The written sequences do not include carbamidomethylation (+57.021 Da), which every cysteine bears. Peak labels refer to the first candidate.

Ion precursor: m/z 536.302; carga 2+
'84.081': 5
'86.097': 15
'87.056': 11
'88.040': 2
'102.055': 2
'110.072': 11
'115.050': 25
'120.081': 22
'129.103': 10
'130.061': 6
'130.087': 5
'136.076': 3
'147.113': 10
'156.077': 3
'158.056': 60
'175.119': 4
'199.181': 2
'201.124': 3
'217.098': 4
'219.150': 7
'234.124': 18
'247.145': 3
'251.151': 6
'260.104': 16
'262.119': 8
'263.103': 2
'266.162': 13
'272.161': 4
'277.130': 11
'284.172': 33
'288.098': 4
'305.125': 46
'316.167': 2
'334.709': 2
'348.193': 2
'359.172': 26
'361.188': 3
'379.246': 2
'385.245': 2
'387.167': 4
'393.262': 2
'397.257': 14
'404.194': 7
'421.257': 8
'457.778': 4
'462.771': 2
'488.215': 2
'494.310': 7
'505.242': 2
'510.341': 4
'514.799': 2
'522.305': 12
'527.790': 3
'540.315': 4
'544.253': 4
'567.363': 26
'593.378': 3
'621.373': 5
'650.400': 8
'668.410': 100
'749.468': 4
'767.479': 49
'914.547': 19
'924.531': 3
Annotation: 147.113 -> y1 | 284.172 -> y2 | 397.257 -> y3 | 510.341 -> y4 | 567.363 -> y5 | 668.410 -> y6 | 334.709 -> y6(2+) | 767.479 -> y7 | 914.547 -> y8 | 457.778 -> y8(2+) | 129.103 -> y1-H2O | 130.087 -> y1-NH3 | 266.162 -> y2-H2O | 379.246 -> y3-H2O | 650.400 -> y6-H2O | 749.468 -> y7-H2O | 201.124 -> internal VT | 219.150 -> internal FV-CO | 247.145 -> internal FV | 251.151 -> internal LH | 272.161 -> internal TGI | 348.193 -> internal FVT | 385.245 -> internal TGIL | 421.257 -> internal GILH | 84.081 -> K-NH3 immonium | 86.097 -> L/I immonium | 110.072 -> H immonium | 120.081 -> F immonium
Peptide call: (+42.01)-N(+0.98)FVTGILHK, moderate / (+42.01)-NFVTGILHK as its M+1 isotope, very low
Deamidation and a 13C precursor both add about 1 Da.
Neutral mass: 1070.589 Da

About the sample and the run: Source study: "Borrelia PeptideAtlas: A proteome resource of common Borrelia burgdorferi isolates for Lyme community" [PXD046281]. The sample was sourced from Borreliella burgdorferi. Proteome resource for common Borrelia burgdorferi isolates, built from total proteome, secretome and membrane proteome datasets of laboratory and infective isolates grown under different conditions. These runs cover B31 in stationary phase, surface-biotinylated membrane proteome of B31-5A4, and a high pH fractionated total proteome of B31-5A4. Sample conditions: run type: fraction series; strain: B31-5A4; extract: total proteome, high pH reversed-phase fractionation; fraction: fraction 11.